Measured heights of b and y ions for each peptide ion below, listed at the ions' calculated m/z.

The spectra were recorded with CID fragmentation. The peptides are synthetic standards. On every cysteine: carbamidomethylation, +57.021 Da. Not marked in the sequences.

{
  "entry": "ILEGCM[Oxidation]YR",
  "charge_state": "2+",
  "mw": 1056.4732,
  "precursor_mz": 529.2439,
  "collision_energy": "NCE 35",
  "m_z": [175.119, 227.175, 323.128, 338.182, 351.639, 356.218, 413.239, 416.160, 472.702, 485.218, 573.270, 645.248, 702.270, 720.305, 831.312, 883.369, 944.396],
  "I": [16, 239, 10, 48, 4, 69, 15, 181, 143, 48, 10, 58, 420, 14, 1000, 19, 50],
  "label": ["y1", "b2", "y4^2", "y2", "y5^2", "b3", "b4", "y6^2", "y7^2", "y3", "b5", "y4", "y5", "b6", "y6", "b7", "y7"]
}

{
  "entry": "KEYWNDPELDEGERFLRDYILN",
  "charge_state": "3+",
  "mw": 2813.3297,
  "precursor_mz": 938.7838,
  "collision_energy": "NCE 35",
  "m_z": [304.147, 359.229, 361.169, 397.214, 421.208, 453.756, 467.209, 522.292, 527.290, 588.272, 605.341, 607.287, 637.319, 669.862, 698.373, 710.307, 721.330, 762.894, 793.420, 803.339, 820.407, 836.357, 876.949, 881.389, 906.504, 941.471, 954.924, 989.997, 1011.466, 1047.510, 1053.573, 1062.453, 1089.516, 1104.532, 1147.030, 1175.537, 1197.572, 1209.674, 1228.561, 1279.103, 1285.103, 1290.564, 1338.716, 1341.645, 1343.625, 1395.738, 1419.606, 1476.628, 1524.781, 1605.670, 1639.807, 1752.891, 1761.771, 1881.934, 1978.987],
  "I": [1, 2, 1, 1, 17, 5, 1, 9, 2, 4, 15, 20, 1, 4, 78, 4, 15, 277, 9, 9, 43, 308, 40, 11, 12, 2, 3, 1000, 7, 84, 13, 24, 12, 123, 146, 9, 130, 8, 9, 231, 14, 90, 1, 11, 172, 5, 17, 1, 11, 9, 1, 1, 1, 1, 1],
  "label": ["b4^2", "y3", "b5^2", "y6^2", "b3", "y7^2", "b7^2", "y4", "y8^2", "b9^2", "y9^2", "b4", "y5", "y10^2", "y11^2", "b11^2", "b5", "y12^2", "y6", "b13^2", "y13^2", "b6", "y14^2", "b14^2", "y7", "y15^2", "b15^2", "y16^2", "b16^2", "y17^2", "y8", "b8", "b17^2", "y18^2", "b18^2", "b9", "y19^2", "y9", "b19^2", "y20^2", "b20^2", "b10", "y10", "b21^2", "y21^2", "y11", "b11", "b12", "y12", "b13", "y13", "y14", "b14", "y15", "y16"]
}

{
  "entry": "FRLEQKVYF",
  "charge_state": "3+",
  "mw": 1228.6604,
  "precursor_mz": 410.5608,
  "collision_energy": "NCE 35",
  "m_z": [166.086, 209.134, 273.655, 278.660, 304.177, 329.150, 337.685, 342.689, 401.732, 417.261, 428.218, 451.266, 463.753, 532.798, 541.803, 546.303, 556.313, 674.362, 684.372, 802.457, 813.414, 901.525, 926.498],
  "I": [303, 6, 127, 1, 76, 120, 74, 39, 41, 25, 17, 121, 43, 1000, 61, 69, 99, 64, 76, 19, 1, 1, 1],
  "label": ["y1", "b3^2", "b4^2", "y4^2", "b2", "y2", "b5^2", "y5^2", "b6^2", "b3", "y3", "b7^2", "y7^2", "b8^2", "y8^2", "b4", "y4", "b5", "y5", "b6", "y6", "b7", "y7"]
}